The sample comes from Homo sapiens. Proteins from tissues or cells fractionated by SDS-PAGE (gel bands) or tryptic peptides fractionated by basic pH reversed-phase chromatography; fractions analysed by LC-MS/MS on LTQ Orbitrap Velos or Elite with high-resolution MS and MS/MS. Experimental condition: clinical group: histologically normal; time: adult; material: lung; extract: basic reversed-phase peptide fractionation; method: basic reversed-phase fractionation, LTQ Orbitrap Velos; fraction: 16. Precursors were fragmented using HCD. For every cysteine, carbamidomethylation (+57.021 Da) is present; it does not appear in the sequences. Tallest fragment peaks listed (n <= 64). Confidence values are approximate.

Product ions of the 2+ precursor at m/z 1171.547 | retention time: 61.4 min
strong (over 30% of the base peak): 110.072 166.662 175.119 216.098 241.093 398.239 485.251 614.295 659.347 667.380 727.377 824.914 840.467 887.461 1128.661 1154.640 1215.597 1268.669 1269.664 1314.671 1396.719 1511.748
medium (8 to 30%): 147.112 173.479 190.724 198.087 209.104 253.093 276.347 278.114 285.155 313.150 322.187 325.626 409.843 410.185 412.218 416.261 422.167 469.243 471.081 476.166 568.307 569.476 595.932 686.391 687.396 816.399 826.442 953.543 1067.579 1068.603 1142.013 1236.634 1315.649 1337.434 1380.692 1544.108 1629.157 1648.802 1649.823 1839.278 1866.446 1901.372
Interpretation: (carb)-TNYNSAHDQNSNLLIEYFR
Match confidence: 99%
Mods: carbamylation on the N-terminus
Calculated mass: 2341.0723 Da
Cleavages seen: 14 of 18
Residues the ladder does not order: T1-Y3, N4-A6
Identified fragments: immonium H = 110.07; y1 = 175.12; AH internal = 209.10; b2-H2O = 241.09; HD internal = 253.09; NY internal = 278.11; y2 = 322.19; b3 = 422.17; y3 = 485.25; y4 = 614.30; y5 = 727.38; y13-NH3^2 = 816.40; y13^2 = 824.91; y6 = 840.47; y7 = 953.54; y8 = 1067.58; y9 = 1154.64; y10 = 1268.67; y10 isotope = 1269.66; y11 = 1396.72; y12 = 1511.75; y13 = 1648.80